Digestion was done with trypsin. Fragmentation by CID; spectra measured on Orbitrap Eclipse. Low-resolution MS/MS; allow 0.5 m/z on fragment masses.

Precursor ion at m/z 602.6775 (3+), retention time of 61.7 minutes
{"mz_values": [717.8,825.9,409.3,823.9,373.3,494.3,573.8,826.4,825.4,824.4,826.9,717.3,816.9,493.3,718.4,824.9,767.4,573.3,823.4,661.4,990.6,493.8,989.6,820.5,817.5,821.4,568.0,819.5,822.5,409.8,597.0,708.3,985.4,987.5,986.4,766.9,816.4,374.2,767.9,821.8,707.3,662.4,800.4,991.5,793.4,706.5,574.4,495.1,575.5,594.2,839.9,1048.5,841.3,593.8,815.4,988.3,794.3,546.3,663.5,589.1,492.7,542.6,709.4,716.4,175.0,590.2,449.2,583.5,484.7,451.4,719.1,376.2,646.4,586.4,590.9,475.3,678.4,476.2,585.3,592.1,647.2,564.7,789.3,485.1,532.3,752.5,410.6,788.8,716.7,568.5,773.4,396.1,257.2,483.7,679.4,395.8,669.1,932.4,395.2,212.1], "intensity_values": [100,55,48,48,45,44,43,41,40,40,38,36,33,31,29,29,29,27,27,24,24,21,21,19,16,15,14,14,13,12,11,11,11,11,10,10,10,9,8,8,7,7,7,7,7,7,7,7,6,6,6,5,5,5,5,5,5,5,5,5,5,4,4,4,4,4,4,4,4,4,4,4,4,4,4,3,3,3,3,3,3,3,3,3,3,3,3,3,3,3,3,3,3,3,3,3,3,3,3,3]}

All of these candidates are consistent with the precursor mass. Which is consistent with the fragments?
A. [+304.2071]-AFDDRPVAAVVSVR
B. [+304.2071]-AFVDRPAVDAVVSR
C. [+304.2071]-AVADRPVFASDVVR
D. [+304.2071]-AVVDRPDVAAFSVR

Option: C; peptide: [+304.2071]-AVADRPVFASDVVR. b and y ions matched: 9 for A, 8 for B, 18 for C and 7 for D.

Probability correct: 0.99
Interpreted peaks: 175.0 [y1+]; 373.3 [y3+]; 374.2 [y3+ 13C]; 376.2 [b1+]; 409.3 [b5++]; 475.3 [b2+]; 546.3 [b3+]; 573.3 [y10++]; 597.0 [prec-H2O+++]; 646.4 [y6+]; 661.4 [b4+]; 662.4 [b4+ 13C]; 708.3 [b11-H2O++]; 717.8 [b11++]; 767.4 [b12++]; 793.4 [y7+]; 816.9 [b13++]; 817.5 [b5+]; 989.6 [y9+]